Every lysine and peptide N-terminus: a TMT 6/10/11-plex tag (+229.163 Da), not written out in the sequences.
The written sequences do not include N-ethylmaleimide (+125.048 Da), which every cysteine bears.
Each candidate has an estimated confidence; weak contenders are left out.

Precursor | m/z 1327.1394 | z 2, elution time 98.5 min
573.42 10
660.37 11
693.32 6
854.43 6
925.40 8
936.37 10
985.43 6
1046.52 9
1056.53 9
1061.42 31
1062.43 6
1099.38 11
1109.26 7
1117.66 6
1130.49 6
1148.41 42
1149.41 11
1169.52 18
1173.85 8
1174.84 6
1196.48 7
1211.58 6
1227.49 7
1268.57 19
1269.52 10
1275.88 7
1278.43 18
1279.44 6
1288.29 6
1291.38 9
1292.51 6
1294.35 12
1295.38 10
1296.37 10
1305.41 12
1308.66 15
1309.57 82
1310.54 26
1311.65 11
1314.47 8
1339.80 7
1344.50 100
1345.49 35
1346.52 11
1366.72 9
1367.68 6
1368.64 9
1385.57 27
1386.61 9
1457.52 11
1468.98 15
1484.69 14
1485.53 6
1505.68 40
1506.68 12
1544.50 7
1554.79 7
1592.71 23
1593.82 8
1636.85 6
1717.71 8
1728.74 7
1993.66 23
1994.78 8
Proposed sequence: LTESPCALVASQYGWSGNMER
Probability: 99%
Modifications: only the fixed ones; Monoisotopic mass: 2652.2515 Da; Bond coverage: 10 of 20; From protein: Endoplasmin (Hsp90b1, P08113); Location: 640-660; Protein's organism: Mus musculus; Observed mass: 2652.264 Da; Order not fixed by the main ion series: L1-E3, P5-C6, G14-R21
Labelled peaks:
* 1385.57 = y12
* 1268.57 = b9
* 1169.52 = b8
* 1484.69 = y13
* 1099.38 = y9
* 660.37 = b4
* 936.37 = y8
* 573.42 = b3
* 1269.52 = b9 isotope
* 1386.61 = y12 isotope
* 1056.53 = b7
* 1314.47 = y11
* 1717.71 = b13
* 1554.79 = b12
* 1227.49 = y10
* 1339.80 = b10
* 1485.53 = y13 isotope
* 985.43 = b6

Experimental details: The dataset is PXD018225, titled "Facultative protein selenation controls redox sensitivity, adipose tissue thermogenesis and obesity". Organism: Mus musculus. The proteins were cleaved with trypsin. Peptides were fragmented with CID and the spectra were recorded on LTQ Orbitrap Velos. Fragment masses are of low resolution, good to about 0.5 m/z.